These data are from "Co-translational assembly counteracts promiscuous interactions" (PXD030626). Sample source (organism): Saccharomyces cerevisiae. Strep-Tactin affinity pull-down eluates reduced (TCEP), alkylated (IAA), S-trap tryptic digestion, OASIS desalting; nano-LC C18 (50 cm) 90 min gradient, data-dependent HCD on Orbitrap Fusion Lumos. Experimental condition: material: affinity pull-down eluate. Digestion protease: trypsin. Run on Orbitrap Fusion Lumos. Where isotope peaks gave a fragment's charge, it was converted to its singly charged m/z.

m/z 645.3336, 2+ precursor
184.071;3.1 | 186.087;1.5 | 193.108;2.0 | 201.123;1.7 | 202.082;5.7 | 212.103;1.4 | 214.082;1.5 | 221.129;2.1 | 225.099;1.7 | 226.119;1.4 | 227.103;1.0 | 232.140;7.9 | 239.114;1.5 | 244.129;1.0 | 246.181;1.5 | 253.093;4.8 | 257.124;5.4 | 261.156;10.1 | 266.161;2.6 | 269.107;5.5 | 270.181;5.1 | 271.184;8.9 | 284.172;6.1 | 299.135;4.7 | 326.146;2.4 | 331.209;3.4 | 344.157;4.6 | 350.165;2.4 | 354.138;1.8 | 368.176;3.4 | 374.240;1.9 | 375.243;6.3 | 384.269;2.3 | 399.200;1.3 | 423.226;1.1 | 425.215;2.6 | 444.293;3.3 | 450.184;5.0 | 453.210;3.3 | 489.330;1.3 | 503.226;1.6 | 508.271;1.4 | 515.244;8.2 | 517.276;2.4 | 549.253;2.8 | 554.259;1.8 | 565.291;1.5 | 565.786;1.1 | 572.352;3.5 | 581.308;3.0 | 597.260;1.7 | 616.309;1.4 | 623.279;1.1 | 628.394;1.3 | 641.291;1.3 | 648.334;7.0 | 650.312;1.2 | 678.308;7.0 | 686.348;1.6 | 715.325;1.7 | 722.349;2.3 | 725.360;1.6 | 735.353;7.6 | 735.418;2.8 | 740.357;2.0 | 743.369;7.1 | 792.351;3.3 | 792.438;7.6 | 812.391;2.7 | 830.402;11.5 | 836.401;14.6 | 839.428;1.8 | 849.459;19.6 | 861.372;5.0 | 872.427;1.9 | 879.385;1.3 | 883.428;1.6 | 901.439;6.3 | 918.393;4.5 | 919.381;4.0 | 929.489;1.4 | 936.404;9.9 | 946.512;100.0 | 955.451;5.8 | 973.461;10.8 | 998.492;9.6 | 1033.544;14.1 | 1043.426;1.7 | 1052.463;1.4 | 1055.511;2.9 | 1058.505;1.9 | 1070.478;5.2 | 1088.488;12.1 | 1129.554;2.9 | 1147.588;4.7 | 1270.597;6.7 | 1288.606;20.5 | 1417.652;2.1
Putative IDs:
1) AANSPGGYQLVGR (99%)
Calculated mass: 1288.6524 Da
Share of listed intensity explained: 40%
Bonds covered: 10 of 12
From protein: Urea amidolyase (DUR1,2, P32528)
Protein positions: 1634-1646
Measured neutral mass: 1288.653 Da
Peptide ends: one end was not made by the enzyme
Order not shown by the fragments: G12-R13
Peak annotations:
- PGG internal, 212.103
- y2, 232.140
- b3-H2O, 239.114
- b3, 257.124
- LVG internal, 270.181
- NSP internal, 299.135
- b4-H2O, 326.146
- y3, 331.209
- b4, 344.157
- y4, 444.293
- PGGYQ internal, 503.226
- y10-H2O²⁺, 508.271
- y10²⁺, 517.276
- y11-H2O²⁺, 565.291
- y11-NH3²⁺, 565.786
- y5, 572.352
- PGGYQL internal, 616.309
- y6, 735.418
- y7, 792.438
- y8, 849.459
- y9-NH3, 929.489
- y9, 946.512
- y10, 1033.544
- y11, 1147.588